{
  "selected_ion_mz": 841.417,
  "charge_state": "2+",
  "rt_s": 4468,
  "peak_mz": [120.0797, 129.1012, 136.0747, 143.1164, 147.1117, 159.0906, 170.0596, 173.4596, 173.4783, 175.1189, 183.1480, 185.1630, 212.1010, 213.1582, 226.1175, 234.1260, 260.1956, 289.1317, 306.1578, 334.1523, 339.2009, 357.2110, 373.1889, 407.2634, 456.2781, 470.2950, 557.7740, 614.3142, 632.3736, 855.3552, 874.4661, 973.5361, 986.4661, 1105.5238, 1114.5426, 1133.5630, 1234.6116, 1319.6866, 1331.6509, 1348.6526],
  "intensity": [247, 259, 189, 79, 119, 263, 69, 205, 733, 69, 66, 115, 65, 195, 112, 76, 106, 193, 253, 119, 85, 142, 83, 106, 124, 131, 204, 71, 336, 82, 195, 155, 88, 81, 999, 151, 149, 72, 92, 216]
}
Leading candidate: WFNTC[+57.0215]VNQPQFLK - 0.90
Calculated monoisotopic mass: 1680.8082 Da
Explained intensity: 38%
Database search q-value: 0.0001
Precursor neutral mass: 1680.819 Da
Stretches of unproven order: W1-F2, N7-Q8, P9-Q10
Matched peaks:
120.0797	Imm-F
129.1012	y1-18
147.1117	y1
159.0906	Imm-W
260.1956	y2
306.1578	a2
334.1523	b2
407.2634	y3
632.3736	y5
874.4661	y7
973.5361	y8
1133.5630	y9
1234.6116	y10
1348.6526	y11

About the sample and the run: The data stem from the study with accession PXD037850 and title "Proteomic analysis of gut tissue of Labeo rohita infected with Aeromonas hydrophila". This one is from Labeo rohita. Protein digestion was performed with trypsin. The instrument in this experiment was Orbitrap Fusion; ions were fragmented by HCD.